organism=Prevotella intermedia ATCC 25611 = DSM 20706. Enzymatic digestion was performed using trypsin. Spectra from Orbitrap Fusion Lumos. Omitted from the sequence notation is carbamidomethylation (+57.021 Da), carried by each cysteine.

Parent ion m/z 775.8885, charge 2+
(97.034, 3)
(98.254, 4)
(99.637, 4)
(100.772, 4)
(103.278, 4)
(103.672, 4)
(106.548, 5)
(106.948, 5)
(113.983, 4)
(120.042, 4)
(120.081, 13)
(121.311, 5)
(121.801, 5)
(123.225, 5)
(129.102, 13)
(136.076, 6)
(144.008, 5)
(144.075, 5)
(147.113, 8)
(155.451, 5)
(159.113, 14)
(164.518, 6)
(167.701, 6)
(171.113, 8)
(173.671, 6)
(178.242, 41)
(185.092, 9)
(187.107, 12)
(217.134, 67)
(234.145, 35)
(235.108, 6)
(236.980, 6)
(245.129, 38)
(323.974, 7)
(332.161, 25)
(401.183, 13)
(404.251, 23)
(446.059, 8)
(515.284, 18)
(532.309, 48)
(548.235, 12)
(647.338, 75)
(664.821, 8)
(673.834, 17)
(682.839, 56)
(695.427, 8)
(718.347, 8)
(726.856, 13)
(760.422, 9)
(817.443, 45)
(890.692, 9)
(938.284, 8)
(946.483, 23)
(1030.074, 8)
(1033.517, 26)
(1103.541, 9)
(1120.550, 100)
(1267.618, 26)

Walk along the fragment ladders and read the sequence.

Precursor: m/z 775.8885; charge: 2+; neutral mass: 1549.762 Da.

y ions, from the C-terminus, starting at water plus a proton (19.018):
y1 147.113: +128.095 = K
y2 234.145: +87.032 = S
y4 404.251: +170.106 = possibly A + V, or G + L/I
y5 532.309: +128.058 = Q
y6 647.338: +115.029 = maybe D
y7 760.422: +113.084 = L/I
y8 817.443: +57.021 = G
y9 946.483: +129.040 = E
y10 1033.517: +87.034 = S
y11 1120.550: +87.033 = S
y12 1267.618: +147.068 = F
Remaining mass between the last y ion and MH+: 283.15 = possibly P + W

From these steps alone: {283.15}FSSEGL{115.029}Q{170.106}SK. L = Leu or Ile.

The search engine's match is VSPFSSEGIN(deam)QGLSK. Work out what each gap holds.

The gap of 283.15 is VSP, calculated 283.153.
The gap of 115.029 is N(deam), calculated 115.027.
The gap of 170.106 is GL, calculated 170.106.
Total: 1549.762 Da calculated, 1549.762 Da from the precursor.

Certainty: confident
Ion assignments: 147.113 [y1], 234.145 [y2], 404.251 [y4], 532.309 [y5], 647.338 [y6], 760.422 [y7], 817.443 [y8], 946.483 [y9], 1033.517 [y10], 1120.550 [y11], 1267.618 [y12], 682.839 [y13++], 187.107 [b2], 129.102 [y1-H2O], 515.284 [y5-NH3], 673.834 [y13-H2O++], 159.113 [a2], 171.113 [int GI], 185.092 [int SP], 217.134 [int PF-CO], 235.108 [int FS], 245.129 [int PF], 332.161 [int SPF], 548.235 [int PFSSE], 120.081 [imm F]